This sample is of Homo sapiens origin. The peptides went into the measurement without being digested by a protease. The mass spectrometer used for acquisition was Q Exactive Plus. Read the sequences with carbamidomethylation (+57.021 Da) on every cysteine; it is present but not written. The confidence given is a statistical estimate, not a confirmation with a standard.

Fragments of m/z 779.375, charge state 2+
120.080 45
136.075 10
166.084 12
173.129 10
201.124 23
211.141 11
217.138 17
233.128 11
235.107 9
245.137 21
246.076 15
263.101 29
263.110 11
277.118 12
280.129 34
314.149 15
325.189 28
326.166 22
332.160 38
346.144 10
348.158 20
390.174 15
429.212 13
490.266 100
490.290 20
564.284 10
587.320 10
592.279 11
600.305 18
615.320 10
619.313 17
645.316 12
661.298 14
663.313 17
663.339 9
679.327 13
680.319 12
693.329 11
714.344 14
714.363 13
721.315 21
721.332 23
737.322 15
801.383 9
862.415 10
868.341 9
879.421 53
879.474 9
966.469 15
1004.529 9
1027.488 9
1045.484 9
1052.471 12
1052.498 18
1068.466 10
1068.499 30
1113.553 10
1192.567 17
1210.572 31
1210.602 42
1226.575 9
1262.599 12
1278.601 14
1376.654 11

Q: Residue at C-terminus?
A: Phenylalanine (F).

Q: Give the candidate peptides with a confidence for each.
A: SLM[+15.9949]PFSPYEPLNF
Confidence: 0.90
Other contenders: none found

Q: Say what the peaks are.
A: 120.080 F immonium | 136.075 Y immonium | 166.084 y1 | 173.129 a2 | 201.124 b2 | 235.107 int FS | 263.101 y2-NH3 | 280.129 y2 | 314.149 int PFS-H2O | 325.189 int PLN | 332.160 int PFS | 348.158 b3 | 429.212 int PFSP | 490.266 y4 | 564.284 a5 | 592.279 b5 | 600.305 int PYEPL | 619.313 y5 | 661.298 b6-H2O | 714.344 int PYEPLN | 721.315 int PFSPYE | 879.421 y7 | 966.469 y8 | 1068.466 b9 | 1192.567 y10-H2O | 1210.572 y10 | 1278.601 b11

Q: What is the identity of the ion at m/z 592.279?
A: m/z 592.279 is labelled b5, which refers to the first 5 residues (SLMPF), charge 1+.

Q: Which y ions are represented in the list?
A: y1, y2, y4, y5, y7, y8 and y10.

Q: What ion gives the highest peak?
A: The peak at m/z 490.266 is the ion y4, which here means the last 4 residues (PLNF), charge 1+.

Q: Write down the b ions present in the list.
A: b2, b3, b5, b9 and b11.